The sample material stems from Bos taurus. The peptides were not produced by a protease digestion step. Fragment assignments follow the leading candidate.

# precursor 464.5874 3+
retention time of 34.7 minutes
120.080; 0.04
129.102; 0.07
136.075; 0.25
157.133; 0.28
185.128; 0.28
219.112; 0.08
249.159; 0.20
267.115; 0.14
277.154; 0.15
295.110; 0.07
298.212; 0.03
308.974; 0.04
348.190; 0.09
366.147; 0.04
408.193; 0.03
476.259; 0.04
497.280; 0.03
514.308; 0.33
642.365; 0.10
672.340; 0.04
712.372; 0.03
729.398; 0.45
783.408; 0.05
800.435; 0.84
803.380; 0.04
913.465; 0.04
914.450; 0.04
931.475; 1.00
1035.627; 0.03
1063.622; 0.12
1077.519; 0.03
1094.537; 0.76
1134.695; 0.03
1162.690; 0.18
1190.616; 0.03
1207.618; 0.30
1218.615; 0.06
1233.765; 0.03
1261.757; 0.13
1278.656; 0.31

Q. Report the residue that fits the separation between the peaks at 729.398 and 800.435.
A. The residue matching the gap of 71.037 is alanine (A), residue mass 71.037.

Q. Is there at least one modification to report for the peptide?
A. None.

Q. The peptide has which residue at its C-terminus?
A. The residue is lysine (K).

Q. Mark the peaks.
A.
| m/z | ion |
|---|---|
| 514.308 | y4 |
| 642.365 | y5 +Q |
| 729.398 | y6 +S |
| 800.435 | y7 +A |
| 931.475 | y8 +M |
| 1094.537 | y9 +Y |
| 1207.618 | y10 +L |
| 1278.656 | y11 +A |
| 185.128 | b2 +IA |
| 298.212 | b3 +L |
| 129.102 | y1-H2O |
| 497.280 | y4-NH3 |
| 712.372 | y6-NH3 |
| 783.408 | y7-NH3 |
| 913.465 | y8-H2O |
| 914.450 | y8-NH3 |
| 1077.519 | y9-NH3 |
| 157.133 | a2 |
| 249.159 | int(LY-CO) |
| 267.115 | int(YM-CO) |
| 277.154 | int(LY) |
| 295.110 | int(YM) |
| 348.190 | int(ALY) |
| 366.147 | int(YMA) |
| 408.193 | int(LYM) |
| 136.075 | Y immonium |

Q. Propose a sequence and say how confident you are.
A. IALYMASQPRNK
Reliability: 0.99

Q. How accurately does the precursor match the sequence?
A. Expected m/z 464.5870; deviation +0.9 ppm.

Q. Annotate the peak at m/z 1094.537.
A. At m/z 1094.537: y9, corresponding to the last 9 residues (YMASQPRNK), charge 1+.